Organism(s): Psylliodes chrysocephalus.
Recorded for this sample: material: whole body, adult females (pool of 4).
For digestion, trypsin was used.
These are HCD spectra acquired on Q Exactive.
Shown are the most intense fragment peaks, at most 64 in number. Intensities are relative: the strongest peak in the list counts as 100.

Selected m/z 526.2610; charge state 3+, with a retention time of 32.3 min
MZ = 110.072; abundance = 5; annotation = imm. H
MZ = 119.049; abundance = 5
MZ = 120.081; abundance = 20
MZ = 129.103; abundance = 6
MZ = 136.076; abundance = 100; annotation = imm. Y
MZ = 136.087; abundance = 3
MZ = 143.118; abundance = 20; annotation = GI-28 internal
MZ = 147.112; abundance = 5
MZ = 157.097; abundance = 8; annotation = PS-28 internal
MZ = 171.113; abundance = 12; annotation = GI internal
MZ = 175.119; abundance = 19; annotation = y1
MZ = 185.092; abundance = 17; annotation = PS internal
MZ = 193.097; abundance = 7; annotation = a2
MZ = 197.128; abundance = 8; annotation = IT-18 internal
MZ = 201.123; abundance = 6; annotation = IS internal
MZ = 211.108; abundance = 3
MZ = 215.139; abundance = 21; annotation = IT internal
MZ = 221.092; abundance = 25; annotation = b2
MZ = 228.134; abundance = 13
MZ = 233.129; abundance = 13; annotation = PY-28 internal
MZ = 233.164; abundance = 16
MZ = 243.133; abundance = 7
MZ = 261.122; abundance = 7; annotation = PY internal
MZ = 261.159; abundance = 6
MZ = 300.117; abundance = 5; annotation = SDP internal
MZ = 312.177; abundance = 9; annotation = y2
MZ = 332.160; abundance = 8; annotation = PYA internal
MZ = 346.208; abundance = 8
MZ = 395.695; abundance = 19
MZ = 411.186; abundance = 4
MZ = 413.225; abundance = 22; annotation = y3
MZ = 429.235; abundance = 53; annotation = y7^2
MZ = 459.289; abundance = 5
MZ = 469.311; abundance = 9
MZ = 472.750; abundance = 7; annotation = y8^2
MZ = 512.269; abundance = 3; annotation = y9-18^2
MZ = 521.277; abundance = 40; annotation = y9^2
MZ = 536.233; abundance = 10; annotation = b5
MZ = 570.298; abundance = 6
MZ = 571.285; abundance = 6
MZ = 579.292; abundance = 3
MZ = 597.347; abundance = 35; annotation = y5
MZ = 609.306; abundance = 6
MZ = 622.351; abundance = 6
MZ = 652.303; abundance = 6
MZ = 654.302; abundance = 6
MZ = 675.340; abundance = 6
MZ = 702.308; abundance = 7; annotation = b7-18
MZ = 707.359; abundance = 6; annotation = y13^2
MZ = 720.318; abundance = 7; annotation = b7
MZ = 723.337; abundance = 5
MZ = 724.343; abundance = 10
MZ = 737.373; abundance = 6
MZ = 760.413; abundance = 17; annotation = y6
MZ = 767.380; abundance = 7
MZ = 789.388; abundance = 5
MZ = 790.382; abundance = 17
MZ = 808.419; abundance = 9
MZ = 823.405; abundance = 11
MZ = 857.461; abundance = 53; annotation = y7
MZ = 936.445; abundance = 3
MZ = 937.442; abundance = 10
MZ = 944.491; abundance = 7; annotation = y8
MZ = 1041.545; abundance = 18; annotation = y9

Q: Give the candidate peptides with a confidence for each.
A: YGISDPSPYAITHR
Assignment confidence: 0.99

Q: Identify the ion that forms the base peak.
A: m/z 136.076 is assigned as imm. Y, that is, the immonium ion of tyrosine.

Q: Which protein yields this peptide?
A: Obscurin (PSYICH_LOCUS8494, A0A9P0GFX6), residues 3137 to 3150.